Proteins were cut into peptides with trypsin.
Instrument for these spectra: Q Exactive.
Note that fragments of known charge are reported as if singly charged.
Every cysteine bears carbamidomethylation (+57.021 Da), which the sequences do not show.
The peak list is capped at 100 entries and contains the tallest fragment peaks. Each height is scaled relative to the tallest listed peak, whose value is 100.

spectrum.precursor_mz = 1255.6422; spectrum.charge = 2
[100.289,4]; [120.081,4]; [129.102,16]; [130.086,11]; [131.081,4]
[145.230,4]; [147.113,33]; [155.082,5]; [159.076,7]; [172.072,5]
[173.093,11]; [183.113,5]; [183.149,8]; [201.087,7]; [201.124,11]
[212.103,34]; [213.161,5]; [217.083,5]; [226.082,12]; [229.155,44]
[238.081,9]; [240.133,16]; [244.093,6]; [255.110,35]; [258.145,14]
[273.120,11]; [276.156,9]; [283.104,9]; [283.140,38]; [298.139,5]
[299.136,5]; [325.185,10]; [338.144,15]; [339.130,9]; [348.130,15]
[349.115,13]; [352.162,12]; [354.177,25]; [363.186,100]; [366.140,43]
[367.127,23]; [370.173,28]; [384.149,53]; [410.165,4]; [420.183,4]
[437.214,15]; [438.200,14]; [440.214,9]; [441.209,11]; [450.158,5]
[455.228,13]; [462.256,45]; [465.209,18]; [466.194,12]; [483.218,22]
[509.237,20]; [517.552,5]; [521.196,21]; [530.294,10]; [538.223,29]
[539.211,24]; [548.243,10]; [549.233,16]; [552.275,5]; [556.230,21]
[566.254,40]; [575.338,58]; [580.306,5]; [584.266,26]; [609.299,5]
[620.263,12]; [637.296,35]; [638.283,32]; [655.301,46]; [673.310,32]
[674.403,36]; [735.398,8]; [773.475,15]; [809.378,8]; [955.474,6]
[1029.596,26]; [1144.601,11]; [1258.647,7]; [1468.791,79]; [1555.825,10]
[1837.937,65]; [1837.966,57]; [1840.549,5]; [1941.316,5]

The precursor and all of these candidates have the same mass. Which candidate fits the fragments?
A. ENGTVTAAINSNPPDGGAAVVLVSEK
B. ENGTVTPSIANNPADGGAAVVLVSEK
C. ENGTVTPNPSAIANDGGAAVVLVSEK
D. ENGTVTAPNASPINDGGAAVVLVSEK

ENGTVTAPNASPINDGGAAVVLVSEK (D). Matched b and y ion counts: 12 for A, 10 for B, 11 for C and 15 for D.

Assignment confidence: 0.99
Ions assigned: 147.113 -> y1, 276.156 -> y2, 363.186 -> y3, 462.256 -> y4, 575.338 -> y5, 674.403 -> y6, 773.475 -> y7, 1029.596 -> y11, 1144.601 -> y12, 1258.647 -> y13, 1468.791 -> y15, 1555.825 -> y16, 1837.966 -> y19, 244.093 -> b2, 673.310 -> b7, 129.102 -> y1-H2O, 130.086 -> y1-NH3, 258.145 -> y2-H2O, 226.082 -> b2-H2O, 283.104 -> b3-H2O, 384.149 -> b4-H2O, 483.218 -> b5-H2O, 584.266 -> b6-H2O, 655.301 -> b7-H2O, 273.120 -> a3, 131.081 -> GT-CO internal, 155.082 -> TA-H2O internal, 159.076 -> GT internal, 172.072 -> NG internal, 173.093 -> TA internal, 183.113 -> TV-H2O internal, 201.124 -> TV internal, 212.103 -> PN internal, 213.161 -> VL internal, 217.083 -> SE internal, 283.140 -> APN internal, 325.185 -> PIN internal, 354.177 -> APNA internal, 370.173 -> PNAS internal, 440.214 -> PIND internal, 580.306 -> PNASPI internal